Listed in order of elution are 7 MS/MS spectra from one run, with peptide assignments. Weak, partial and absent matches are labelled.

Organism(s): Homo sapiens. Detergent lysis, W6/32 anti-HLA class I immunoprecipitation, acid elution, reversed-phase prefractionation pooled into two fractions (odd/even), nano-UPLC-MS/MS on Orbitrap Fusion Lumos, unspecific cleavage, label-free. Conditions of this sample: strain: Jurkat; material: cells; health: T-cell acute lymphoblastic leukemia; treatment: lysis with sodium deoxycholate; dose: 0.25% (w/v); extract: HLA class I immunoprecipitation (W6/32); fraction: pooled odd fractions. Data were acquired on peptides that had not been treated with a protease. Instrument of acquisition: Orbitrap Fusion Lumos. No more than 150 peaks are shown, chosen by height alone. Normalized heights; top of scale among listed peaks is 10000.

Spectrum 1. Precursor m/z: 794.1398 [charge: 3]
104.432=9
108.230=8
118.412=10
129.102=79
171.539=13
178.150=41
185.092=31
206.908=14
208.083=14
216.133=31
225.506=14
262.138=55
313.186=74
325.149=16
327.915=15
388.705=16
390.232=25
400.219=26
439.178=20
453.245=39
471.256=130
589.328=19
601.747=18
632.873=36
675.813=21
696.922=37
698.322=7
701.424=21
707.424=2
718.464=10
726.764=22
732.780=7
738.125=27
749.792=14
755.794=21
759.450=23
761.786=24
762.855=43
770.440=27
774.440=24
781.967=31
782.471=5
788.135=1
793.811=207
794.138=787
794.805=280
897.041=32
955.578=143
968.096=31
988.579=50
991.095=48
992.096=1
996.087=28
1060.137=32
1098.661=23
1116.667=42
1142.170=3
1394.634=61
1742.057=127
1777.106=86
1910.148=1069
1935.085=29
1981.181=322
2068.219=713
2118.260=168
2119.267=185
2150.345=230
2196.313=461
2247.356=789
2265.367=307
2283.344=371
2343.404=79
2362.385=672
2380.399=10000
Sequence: PSKSAPAPKKGSKKAVTKAQKKD [fairly high]
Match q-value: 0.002
Residues whose order the peaks leave open: P6-A7, P8-K13, A15-V16, T17-K18, A19-Q20
Fragment assignments:
y2	262.138
y3	390.232
y5	589.328
y9	988.579
y10	1116.667
y16	1742.057
y18	1910.148
y18++	955.578
y19	1981.181
y19++	991.095
y20	2068.219
y21	2196.313
y21++	1098.661
y21+++	732.780
y22	2283.344
y22++	1142.170
y22+++	761.786
b2	185.092
b3	313.186
b4	400.219
b5	471.256
b13++	632.873
b14++	696.922
b16++	781.967
b20++	996.087
b21++	1060.137
b22	2247.356
b5-H2O	453.245
prec-H2O+++	788.135
prec+++	794.138
prec	2380.399
b16++ 13C	782.471

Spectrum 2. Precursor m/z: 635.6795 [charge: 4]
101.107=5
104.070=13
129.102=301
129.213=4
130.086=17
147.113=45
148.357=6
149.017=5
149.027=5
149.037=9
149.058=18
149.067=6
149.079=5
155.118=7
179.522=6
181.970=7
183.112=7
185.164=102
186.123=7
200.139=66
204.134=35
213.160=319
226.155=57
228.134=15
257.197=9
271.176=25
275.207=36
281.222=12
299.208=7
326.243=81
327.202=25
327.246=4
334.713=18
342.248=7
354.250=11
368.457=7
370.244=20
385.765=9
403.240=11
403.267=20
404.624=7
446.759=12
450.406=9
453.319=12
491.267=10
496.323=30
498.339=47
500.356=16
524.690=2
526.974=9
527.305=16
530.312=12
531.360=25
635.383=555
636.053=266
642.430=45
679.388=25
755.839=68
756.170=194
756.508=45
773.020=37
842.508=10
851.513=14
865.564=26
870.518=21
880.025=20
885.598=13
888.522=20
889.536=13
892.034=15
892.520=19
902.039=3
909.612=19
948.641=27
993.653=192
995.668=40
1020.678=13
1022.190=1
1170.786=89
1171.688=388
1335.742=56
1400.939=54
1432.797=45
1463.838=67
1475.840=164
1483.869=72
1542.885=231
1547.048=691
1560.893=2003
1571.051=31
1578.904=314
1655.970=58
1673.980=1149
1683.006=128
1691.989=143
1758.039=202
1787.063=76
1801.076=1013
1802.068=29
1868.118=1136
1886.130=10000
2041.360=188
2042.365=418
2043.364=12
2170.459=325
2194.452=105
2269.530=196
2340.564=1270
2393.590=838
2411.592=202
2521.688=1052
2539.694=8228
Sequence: AKAVKPKAAKPKVVKPKKAAPKKK [fairly high]
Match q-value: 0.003
Residues whose order the peaks leave open: A1-K2, P6-A9, P11-K15, P16-K17, P21-K22
Fragment assignments:
y1	147.113
y2	275.207
y4	500.356
y6	642.430
y7++	385.765
y9	995.668
y14	1547.048
y19	2042.365
y20	2170.459
y21	2269.530
y22	2340.564
y22++	1170.786
b2	200.139
b3	271.176
b4	370.244
b5	498.339
b9	865.564
b10	993.653
b15++	773.020
b17++	885.598
b20++	1020.678
b22+++	755.839
b23	2393.590
y1-H2O	129.102
y1-NH3	130.086
y2-H2O	257.197
b2-NH3	183.112
a4	342.248
prec	2539.694
imm. K	101.107
y19 13C	2043.364

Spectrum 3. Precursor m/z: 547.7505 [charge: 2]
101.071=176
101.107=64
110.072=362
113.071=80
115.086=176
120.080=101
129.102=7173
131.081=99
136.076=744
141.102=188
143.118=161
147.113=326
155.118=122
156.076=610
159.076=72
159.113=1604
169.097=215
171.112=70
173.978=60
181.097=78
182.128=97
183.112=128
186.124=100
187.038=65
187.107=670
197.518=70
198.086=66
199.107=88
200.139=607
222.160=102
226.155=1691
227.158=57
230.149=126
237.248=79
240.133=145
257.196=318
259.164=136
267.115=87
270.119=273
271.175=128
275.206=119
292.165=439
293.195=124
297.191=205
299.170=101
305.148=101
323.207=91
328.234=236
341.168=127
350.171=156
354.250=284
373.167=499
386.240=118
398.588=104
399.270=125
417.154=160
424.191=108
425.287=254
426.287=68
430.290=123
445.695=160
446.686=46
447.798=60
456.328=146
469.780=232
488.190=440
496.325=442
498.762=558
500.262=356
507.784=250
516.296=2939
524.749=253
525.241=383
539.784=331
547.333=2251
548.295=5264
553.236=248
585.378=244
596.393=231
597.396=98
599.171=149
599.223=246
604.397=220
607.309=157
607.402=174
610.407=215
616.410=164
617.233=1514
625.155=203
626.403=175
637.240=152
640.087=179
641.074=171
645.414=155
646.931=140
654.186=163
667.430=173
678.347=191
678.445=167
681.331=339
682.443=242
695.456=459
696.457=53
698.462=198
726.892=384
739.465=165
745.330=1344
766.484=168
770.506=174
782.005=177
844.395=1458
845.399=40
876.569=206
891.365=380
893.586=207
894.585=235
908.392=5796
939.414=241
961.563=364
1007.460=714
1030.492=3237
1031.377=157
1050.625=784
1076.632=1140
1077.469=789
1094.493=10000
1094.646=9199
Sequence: SVYKEAM(ox)NH [high]
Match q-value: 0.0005
Residues whose order the peaks leave open: none
Fragment assignments:
y1	156.076
y2	270.119
y3	417.154
y4	488.190
y5	617.233
y6	745.330
y6++	373.167
y7	908.392
y8	1007.460
b2	187.107
b3	350.171
b5	607.309
b6	678.347
b8	939.414
y4-CH4SO	424.191
y5-CH4SO	553.236
y5-H2O	599.223
y6-CH4SO	681.331
y6-CH4SO++	341.168
y7-CH4SO	844.395
y7-NH3	891.365
y7-H2O++	445.695
b2-H2O	169.097
a2	159.113
prec	1094.493
imm. K	101.107
imm. H	110.072
imm. Y	136.076
y7-CH4SO 13C	845.399

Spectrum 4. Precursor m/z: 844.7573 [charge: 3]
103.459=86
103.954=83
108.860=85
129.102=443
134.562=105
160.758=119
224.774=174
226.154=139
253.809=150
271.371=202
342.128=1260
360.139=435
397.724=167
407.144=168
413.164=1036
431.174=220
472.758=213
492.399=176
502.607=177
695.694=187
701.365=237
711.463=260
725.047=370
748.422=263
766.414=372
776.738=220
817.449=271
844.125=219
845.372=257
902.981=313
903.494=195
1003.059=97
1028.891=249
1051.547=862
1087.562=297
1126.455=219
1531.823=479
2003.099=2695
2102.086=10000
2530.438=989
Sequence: no confident match

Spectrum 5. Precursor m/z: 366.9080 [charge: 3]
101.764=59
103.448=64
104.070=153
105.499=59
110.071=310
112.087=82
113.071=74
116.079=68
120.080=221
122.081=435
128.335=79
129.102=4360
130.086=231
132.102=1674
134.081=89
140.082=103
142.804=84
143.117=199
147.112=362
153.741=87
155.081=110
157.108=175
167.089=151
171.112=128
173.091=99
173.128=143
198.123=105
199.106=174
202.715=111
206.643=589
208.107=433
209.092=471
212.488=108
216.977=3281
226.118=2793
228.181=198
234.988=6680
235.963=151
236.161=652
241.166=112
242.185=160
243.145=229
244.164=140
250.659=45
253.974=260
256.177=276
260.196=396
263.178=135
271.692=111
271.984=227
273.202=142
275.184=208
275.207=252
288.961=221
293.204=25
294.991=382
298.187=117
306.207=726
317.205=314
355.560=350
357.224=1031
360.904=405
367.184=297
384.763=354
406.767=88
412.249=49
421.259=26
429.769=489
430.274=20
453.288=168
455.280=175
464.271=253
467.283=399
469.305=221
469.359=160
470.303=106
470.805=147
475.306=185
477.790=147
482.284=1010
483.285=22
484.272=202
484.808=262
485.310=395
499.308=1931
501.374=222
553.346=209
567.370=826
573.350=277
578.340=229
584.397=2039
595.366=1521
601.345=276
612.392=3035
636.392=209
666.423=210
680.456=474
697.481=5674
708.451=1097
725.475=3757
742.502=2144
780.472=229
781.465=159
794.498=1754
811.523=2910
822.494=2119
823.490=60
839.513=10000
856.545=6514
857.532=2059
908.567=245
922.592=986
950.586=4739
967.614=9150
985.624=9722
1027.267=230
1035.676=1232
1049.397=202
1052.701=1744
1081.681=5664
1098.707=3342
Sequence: RVRSILNKL [high]
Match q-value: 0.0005
Residues whose order the peaks leave open: R1-V2
Fragment assignments:
y1	132.102
y2	260.196
y4++	244.164
b2	256.177
b3++	206.643
b4	499.308
b5	612.392
b6	725.475
b7	839.513
b8	967.614
y2-H2O	242.185
b2-NH3++	120.080
b4-NH3	482.284
b5-NH3	595.366
b5-NH3++	298.187
b6-NH3	708.451
b7-NH3	822.494
b8-NH3	950.586
b8-H2O++	475.306
a2	228.181
a5	584.397
a6	697.481
a7	811.523
prec-H2O+++	360.904
prec	1098.707
RSI internal	357.224
RSIL internal	470.303
imm. R-NH3	112.087
b4-NH3 13C	483.285

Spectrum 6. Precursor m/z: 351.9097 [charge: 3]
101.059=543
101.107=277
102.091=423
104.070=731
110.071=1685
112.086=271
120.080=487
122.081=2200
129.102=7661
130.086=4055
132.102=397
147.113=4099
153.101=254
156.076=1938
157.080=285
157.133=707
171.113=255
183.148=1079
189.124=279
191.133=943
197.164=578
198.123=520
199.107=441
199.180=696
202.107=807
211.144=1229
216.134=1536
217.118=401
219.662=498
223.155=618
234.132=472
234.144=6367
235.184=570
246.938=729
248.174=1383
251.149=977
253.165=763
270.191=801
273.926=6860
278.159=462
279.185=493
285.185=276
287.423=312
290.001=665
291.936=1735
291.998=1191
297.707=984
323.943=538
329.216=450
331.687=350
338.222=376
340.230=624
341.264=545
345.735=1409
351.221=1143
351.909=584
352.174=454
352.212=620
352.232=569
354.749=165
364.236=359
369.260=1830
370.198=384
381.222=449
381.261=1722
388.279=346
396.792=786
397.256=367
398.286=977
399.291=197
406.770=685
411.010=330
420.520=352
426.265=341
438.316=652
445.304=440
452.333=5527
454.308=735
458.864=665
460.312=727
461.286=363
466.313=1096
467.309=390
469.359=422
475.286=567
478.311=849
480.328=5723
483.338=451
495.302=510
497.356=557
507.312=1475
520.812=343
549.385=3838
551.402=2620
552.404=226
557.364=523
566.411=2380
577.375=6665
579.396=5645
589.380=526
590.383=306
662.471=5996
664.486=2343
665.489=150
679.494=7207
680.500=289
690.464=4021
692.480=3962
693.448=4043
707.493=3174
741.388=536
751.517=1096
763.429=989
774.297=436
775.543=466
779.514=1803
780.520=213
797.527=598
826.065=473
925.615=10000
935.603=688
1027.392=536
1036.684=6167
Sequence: KLRVPILSK [high]
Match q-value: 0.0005
Residues whose order the peaks leave open: none
Fragment assignments:
y1	147.113
y2	234.144
y4	460.312
y5	557.364
y5++	279.185
y7++	406.770
y8	925.615
b3	398.286
b4	497.356
b5++	297.707
b6	707.493
b8++	454.308
y1-H2O	129.102
y1-NH3	130.086
y2-H2O	216.134
y2-NH3	217.118
y3-H2O	329.216
b3-NH3	381.261
b3-NH3++	191.133
b4-NH3	480.328
b5-NH3	577.375
b6-NH3	690.464
b6-NH3++	345.735
b8-H2O++	445.304
a1	101.107
a4	469.359
a6	679.494
prec+++	351.909
LRV internal	369.260
LRVP internal	466.313
imm. R-NH3	112.086
b3 13C	399.291
a6 13C	680.500

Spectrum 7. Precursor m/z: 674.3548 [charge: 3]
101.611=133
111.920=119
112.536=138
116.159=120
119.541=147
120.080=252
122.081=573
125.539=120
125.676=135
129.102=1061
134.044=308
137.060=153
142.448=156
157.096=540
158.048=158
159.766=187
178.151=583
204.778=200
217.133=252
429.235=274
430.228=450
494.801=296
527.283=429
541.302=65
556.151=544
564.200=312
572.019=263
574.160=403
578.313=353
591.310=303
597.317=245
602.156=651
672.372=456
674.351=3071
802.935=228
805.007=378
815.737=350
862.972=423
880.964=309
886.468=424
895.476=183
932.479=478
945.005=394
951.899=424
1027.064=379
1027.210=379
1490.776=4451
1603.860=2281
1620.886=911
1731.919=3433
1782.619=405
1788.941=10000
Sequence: AKDVKFGADARALM(ox)LQGVD [fairly high]
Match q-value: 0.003
Residues whose order the peaks leave open: A1-D9, A10-L13
Fragment assignments:
y1	134.044
b9	932.479
b13++	672.372
b14	1490.776
b15	1603.860
b16	1731.919
b17	1788.941
b17-NH3++	886.468
prec+++	674.351
GV-CO internal	129.102
GV internal	157.096
imm. F	120.080